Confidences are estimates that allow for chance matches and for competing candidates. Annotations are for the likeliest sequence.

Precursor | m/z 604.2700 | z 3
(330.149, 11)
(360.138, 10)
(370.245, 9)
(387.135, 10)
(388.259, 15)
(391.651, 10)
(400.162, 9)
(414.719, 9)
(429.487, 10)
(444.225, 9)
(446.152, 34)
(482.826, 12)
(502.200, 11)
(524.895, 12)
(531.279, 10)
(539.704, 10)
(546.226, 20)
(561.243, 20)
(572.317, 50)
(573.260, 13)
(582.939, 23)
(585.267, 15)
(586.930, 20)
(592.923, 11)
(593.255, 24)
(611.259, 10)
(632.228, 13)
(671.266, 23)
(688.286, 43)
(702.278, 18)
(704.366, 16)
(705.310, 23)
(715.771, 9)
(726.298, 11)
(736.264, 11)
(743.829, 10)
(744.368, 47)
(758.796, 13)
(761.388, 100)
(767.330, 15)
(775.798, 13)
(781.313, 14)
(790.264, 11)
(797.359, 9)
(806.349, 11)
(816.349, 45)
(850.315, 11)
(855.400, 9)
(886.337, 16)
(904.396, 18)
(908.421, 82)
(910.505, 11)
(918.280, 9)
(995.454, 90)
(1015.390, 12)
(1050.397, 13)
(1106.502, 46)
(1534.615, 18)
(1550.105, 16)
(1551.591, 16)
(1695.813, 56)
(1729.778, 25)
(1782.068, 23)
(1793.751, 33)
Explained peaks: 388.259 [y3]; 704.366 [y5]; 761.388 [y6]; 908.421 [y7]; 995.454 [y8]; 444.225 [b4]; 573.260 [b5]; 688.286 [b6]; 816.349 [b7]; 1050.397 [b9]; 1551.591 [b13]; 370.245 [y3-18]; 572.317 [y4-18]; 744.368 [y6-17]; 1106.502 [y9-17]; 611.259 [y10-17^2+]; 671.266 [b6-17]; 400.162 [b7-17^2+]; 886.337 [b8-17]; 582.939 [precursor-64^3+]; 446.152 [internal SNED]; 502.200 [internal GNW[+15.9949]Q]
Call: NKSNEDQSM[+15.9949]GNW[+15.9949]QIK (75%)
Neutral mass: 1809.788 Da

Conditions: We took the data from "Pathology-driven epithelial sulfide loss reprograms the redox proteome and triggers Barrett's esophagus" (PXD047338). Sample from Homo sapiens. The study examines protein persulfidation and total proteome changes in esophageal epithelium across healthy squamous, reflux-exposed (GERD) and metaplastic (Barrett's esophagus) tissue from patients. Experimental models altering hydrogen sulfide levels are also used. Sample conditions: material: esophageal biopsy. The digesting enzyme was trypsin. Source instrument: timsTOF Pro 2.